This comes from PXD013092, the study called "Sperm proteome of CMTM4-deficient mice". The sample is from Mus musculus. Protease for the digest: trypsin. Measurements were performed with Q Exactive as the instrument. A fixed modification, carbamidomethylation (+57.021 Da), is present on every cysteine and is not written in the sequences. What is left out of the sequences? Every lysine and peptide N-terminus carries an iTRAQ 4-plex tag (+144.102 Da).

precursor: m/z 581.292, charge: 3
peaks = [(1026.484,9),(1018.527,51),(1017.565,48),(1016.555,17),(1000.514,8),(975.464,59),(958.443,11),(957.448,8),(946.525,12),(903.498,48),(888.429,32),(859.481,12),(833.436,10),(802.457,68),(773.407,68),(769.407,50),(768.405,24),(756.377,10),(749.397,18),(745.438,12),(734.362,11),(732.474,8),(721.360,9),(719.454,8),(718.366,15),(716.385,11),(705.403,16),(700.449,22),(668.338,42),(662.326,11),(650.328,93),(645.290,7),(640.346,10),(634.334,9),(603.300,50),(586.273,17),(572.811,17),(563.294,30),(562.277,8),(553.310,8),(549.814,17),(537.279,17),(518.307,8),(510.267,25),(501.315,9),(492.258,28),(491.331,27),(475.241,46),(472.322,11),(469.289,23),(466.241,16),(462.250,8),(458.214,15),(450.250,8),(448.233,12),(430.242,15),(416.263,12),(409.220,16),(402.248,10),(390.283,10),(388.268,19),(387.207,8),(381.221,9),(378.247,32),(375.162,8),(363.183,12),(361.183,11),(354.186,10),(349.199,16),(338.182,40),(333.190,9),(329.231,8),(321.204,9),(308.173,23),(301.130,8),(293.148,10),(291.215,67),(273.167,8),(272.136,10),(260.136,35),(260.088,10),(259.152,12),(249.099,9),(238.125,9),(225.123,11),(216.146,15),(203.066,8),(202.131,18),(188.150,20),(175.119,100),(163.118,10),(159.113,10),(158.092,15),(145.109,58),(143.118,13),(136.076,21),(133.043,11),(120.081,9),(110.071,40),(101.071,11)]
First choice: YTTASVSDGLQHYR, probability 0.99
Bond coverage: 12 of 13 | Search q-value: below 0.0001 | Protein: E3 ubiquitin/ISG15 ligase TRIM25 (Trim25, Q61510) | Location: 481-494 | Residues the ladder does not order: A4-S5
Matched peaks: 175.119 [y1], 338.182 [y2], 475.241 [y3], 238.125 [y3++], 603.300 [y4], 716.385 [y5], 773.407 [y6], 387.207 [y6++], 888.429 [y7], 975.464 [y8], 308.173 [b1], 409.220 [b2], 510.267 [b3], 668.338 [b5], 1026.484 [b9], 158.092 [y1-NH3], 458.214 [y3-NH3], 586.273 [y4-NH3], 756.377 [y6-NH3], 957.448 [y8-H2O], 958.443 [y8-NH3], 492.258 [b3-H2O], 563.294 [b4-H2O], 650.328 [b5-H2O], 749.397 [b6-H2O], 381.221 [a2], 640.346 [a5], 203.066 [int(SD)], 260.088 [int(SDG)], 301.130 [int(HY)], 101.071 [immonium Q], 110.071 [immonium H], 136.076 [immonium Y], 145.109 [intact tag]